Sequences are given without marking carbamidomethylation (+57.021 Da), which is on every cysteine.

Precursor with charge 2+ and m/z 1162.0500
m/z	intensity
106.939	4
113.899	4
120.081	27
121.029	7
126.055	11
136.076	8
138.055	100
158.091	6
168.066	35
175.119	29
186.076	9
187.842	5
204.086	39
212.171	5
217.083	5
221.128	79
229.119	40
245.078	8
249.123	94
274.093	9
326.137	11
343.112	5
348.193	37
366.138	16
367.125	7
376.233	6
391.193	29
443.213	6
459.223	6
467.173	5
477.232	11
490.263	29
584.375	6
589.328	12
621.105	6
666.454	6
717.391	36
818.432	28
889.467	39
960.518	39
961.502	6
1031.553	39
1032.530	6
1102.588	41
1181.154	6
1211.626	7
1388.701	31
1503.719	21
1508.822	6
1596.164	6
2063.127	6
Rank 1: TFVEVDEN[Deamidated]GTQAAAATGAVVSER
Reliability: 98%
Close rivals: nothing close
Modifications: deamidation on N8
Molecular formula: C97H155N27O39
Calculated monoisotopic mass: 2322.0975 Da
Bond coverage: 15 of 22
Protein: Serpin B12 (SERPINB12, Q96P63)
Protein positions: 348-370
Taxon: Homo sapiens
Neutral mass: 2322.085 Da
Ion assignments:
ion	m/z
imm. F	120.081
y1-NH3	158.091
y1	175.119
int(SE)	217.083
a2	221.128
int(VE)	229.119
int(DE)	245.078
b2	249.123
b3	348.193
y3	391.193
int(VEVD)	443.213
b4-H2O	459.223
b4	477.232
y4	490.263
y5	589.328
y7	717.391
y8	818.432
y9	889.467
y10	960.518
y11	1031.553
y12	1102.588
y15	1388.701
y16	1503.719

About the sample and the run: The specimen is from Homo sapiens. Sample details: strain: HUVEC (primary human umbilical vein endothelial cells); material: cell culture supernatant (secretome); treatment: interleukin-1 beta; method: shotgun LC-MS/MS, Q Exactive. Digest: trypsin. Precursors were fragmented using HCD.